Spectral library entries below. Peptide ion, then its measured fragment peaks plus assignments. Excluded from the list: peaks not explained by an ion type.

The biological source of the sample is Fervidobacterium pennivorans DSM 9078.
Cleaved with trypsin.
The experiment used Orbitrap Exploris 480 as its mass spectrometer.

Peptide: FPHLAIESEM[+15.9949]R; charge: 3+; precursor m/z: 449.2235
120.0807 100 immonium F
175.1190 32 y1
258.1555 19 y2-CH4SO
364.1752 8 b3-H2O
382.1867 14 b3
387.1987 8 y3-CH4SO
474.2304 35 y8-NH3²⁺
495.2714 8 b4
538.2281 29 y4
566.3071 28 b5
603.2724 26 y5-CH4SO
649.2578 9 y5-H2O
667.2675 12 y5
679.3886 9 b6
Probability correct: 99%

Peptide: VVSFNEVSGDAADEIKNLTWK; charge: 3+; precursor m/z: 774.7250
120.0808 26 immonium F
129.1020 17 y1-H2O
130.0861 7 y1-NH3
147.1127 17 y1
159.0913 9 immonium W
171.1490 100 a2
199.1440 46 b2
244.0930 33 internal GDA
268.1656 13 b3-H2O
286.1755 14 b3
333.1915 17 y2
349.1499 7 internal SFN
391.1612 9 internal FNE
434.2395 11 y3
478.1916 15 internal SFNE
661.3682 11 y5
730.8706 12 y13²⁺
823.9222 19 y15²⁺
888.4470 12 y16²⁺
945.4676 14 y17²⁺
1031.5848 8 y8
1062.5216 16 y19²⁺
1146.6187 15 y9
1217.6558 14 y10
1288.6917 12 y11
1460.7372 14 y13
1547.7714 30 y14
1646.8575 9 y15
Probability correct: 99%

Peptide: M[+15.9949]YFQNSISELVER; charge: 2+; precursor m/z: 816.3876
120.0801 42 immonium F
136.0750 13 immonium Y
175.1181 30 y1
243.1330 5 internal EL
247.1068 14 b2-CH4SO
276.1324 11 internal FQ
283.1094 100 a2
304.1606 16 y2
311.1040 65 b2
394.1735 17 b3-CH4SO
403.2282 15 y3
440.1590 4 b3-H2O
458.1718 48 b3
516.3108 17 y4
586.2327 5 b4
645.3526 11 y5
732.3849 60 y6
845.4696 31 y7
932.5003 52 y8
1029.5179 15 y9-NH3
1046.5420 88 y9
1156.5929 10 y10-H2O
1157.5762 34 y10-NH3
1174.5996 78 y10
1304.6359 10 y11-NH3
1321.6677 74 y11
1484.7386 9 y12
Probability correct: 99%

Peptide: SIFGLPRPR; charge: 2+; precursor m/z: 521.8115
120.0807 34 immonium F
173.1282 100 a2
175.1185 11 y1
201.1232 34 b2
205.0971 6 internal FG
254.1610 3 y2-H2O
263.1665 8 y4²⁺
272.1711 9 y2
318.1802 3 internal IFG
319.7080 3 y5²⁺
348.2183 3 y6²⁺
387.2001 3 b4-H2O
405.2124 10 b4
421.7529 37 y7²⁺
478.2955 5 y8²⁺
508.2978 23 y4-NH3
525.3246 26 y4
638.4070 3 y5
678.4037 16 y6-NH3
695.4301 22 y6
825.4723 28 y7-NH3
842.4980 35 y7
Probability correct: 99%

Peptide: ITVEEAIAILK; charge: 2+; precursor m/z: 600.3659
129.1022 100 y1-H2O
130.0862 15 y1-NH3
147.1125 37 y1
187.1440 87 a2
197.1284 56 b2-H2O
215.1389 72 b2
256.1660 19 internal AIA
260.1964 26 y2
296.1976 23 b3-H2O
373.2806 16 y3
385.2082 12 internal EAIA
429.1968 9 internal VEEA
444.3172 31 y4
557.4031 15 y5
628.4434 19 y6
757.4825 46 y7
868.5189 9 y8-H2O
886.5241 85 y8
985.5956 58 y9
1086.6414 37 y10
Probability correct: 99%